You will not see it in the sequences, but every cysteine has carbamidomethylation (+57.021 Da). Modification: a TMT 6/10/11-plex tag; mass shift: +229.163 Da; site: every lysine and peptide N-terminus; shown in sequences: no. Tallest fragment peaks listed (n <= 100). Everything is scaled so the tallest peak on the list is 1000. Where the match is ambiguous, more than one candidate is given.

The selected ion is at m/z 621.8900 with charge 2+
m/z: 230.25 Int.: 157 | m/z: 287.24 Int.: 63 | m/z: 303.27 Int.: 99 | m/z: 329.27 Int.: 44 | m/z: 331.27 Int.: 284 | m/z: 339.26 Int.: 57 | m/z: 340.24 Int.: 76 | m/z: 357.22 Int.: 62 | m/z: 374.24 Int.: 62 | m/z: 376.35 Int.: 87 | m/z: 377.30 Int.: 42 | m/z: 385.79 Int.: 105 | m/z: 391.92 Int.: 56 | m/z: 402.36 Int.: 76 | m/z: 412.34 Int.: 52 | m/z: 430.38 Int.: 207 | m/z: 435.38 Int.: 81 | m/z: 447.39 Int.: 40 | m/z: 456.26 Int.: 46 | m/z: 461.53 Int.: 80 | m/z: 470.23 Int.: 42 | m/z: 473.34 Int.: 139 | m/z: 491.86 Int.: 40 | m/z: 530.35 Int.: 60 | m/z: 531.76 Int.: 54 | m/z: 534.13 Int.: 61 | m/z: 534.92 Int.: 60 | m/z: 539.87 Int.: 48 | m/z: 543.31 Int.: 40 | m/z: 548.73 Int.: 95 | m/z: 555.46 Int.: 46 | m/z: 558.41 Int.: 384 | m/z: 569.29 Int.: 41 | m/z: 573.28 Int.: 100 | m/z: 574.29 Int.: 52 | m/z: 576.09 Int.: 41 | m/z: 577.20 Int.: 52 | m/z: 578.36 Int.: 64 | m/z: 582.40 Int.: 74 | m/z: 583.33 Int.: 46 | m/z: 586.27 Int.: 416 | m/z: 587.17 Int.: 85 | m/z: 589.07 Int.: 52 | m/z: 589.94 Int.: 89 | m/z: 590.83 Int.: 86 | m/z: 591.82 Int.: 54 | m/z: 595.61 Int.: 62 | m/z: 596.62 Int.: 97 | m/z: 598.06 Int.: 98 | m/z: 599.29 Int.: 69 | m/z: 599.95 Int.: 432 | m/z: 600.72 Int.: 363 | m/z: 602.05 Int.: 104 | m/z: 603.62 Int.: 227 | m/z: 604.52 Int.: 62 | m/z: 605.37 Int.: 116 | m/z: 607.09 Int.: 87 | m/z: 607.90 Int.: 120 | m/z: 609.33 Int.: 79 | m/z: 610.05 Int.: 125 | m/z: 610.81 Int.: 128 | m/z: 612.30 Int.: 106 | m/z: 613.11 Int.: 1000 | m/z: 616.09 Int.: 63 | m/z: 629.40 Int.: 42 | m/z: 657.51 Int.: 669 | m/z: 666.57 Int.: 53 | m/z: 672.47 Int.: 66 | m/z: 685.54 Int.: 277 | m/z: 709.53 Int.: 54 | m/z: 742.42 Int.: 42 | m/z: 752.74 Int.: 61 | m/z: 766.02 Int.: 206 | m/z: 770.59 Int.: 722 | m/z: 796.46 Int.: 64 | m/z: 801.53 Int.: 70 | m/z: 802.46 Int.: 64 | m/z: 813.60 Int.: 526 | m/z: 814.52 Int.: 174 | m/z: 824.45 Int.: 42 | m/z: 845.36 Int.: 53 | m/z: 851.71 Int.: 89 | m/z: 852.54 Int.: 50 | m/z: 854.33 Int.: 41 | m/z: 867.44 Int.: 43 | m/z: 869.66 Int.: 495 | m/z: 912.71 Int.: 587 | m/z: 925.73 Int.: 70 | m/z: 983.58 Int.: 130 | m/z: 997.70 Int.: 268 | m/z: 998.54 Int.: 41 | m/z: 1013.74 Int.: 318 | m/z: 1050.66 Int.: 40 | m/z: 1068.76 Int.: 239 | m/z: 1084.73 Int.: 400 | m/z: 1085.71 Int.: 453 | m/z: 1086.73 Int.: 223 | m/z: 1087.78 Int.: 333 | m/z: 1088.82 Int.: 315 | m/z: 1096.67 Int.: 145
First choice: TVQVIVQAR
Confidence in the match: 99%
Mods: only the fixed ones
Calculated mass: 1241.7659 Da
Error: -0.3 ppm
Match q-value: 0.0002
Protein: Autophagy-related protein 13 (ATG13, O75143)
Location: 24-32
Protein's organism: Homo sapiens
Residues the ladder does not order: none
Annotation:
m/z 613.11: parent-H2O++
m/z 770.59: b5
m/z 657.51: b4
m/z 912.71: y8
m/z 813.60: y7
m/z 869.66: b6
m/z 586.27: y5
m/z 558.41: b3
m/z 331.27: b1
m/z 685.54: y6
m/z 997.70: b7
m/z 1068.76: b8
m/z 430.38: b2
m/z 814.52: y7 isotope
m/z 473.34: y4
m/z 303.27: a1
m/z 851.71: b6-H2O
m/z 587.17: y5 isotope
m/z 402.36: a2
m/z 374.24: y3
m/z 530.35: a3
m/z 412.34: b2-H2O
m/z 998.54: b7 isotope
m/z 1050.66: b8-H2O

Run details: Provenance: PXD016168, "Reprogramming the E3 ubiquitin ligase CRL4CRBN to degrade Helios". The origin of the sample is Homo sapiens. Sample conditions: run type: fraction series; strain: Jurkat; material: cells; health: T-cell acute lymphoblastic leukemia cell line; time: 4 hours; tmt channels: vehicle (DMSO) x3, ALV1 1 µM, ALV2 1 µM; fraction: 18. Proteolysis was carried out with trypsin. Instrument = Orbitrap Fusion Lumos; fragmentation = CID. Fragment m/z values are accurate only to about 0.5.